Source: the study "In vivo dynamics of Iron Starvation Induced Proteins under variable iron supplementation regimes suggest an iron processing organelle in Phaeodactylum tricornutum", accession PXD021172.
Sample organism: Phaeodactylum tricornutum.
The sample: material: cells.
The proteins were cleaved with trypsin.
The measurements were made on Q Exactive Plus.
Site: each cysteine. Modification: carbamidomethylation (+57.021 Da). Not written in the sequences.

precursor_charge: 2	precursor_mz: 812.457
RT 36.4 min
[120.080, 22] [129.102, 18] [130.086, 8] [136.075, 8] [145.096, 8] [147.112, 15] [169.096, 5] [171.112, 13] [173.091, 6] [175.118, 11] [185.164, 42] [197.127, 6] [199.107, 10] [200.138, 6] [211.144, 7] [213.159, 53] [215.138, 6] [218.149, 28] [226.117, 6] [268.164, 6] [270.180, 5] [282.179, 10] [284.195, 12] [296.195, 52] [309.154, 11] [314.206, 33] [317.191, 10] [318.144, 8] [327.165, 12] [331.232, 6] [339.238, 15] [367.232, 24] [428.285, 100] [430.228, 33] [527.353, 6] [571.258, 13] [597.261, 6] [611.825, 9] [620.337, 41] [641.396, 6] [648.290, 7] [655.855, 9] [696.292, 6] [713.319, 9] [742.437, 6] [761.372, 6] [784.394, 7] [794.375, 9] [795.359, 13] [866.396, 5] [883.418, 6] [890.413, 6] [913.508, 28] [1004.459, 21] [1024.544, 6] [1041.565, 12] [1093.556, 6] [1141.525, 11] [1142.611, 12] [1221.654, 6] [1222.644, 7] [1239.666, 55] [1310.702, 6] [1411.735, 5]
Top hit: VLTAPTQGNTNVPLAK - 99%
Modified residues: none
Elemental formula: C71H122N20O23
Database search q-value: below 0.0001
Protein: Uncharacterized protein (PHATRDRAFT_34920, B7FX26)
Position in protein: 99-114
Protein's organism: Phaeodactylum tricornutum
Measured neutral mass: 1622.899 Da
Fragment annotation:
  147.112 y1
  218.149 y2
  331.232 y3
  428.285 y4
  527.353 y5
  641.396 y6
  742.437 y7
  913.508 y9
  1041.565 y10
  1142.611 y11
  1239.666 y12
  620.337 y12++
  1310.702 y13
  655.855 y13++
  1411.735 y14
  213.159 b2
  314.206 b3
  129.102 y1-H2O
  130.086 y1-NH3
  200.138 y2-H2O
  1024.544 y10-NH3
  1221.654 y12-H2O
  1222.644 y12-NH3
  611.825 y12-NH3++
  296.195 b3-H2O
  367.232 b4-H2O
  185.164 a2
  145.096 int TA-CO
  169.096 int AP
  171.112 int PT-CO
  173.091 int TA
  197.127 int VP
  199.107 int PT
  211.144 int PL
  215.138 int LT
  282.179 int PLA
  309.154 int PTQ-H2O
  327.165 int PTQ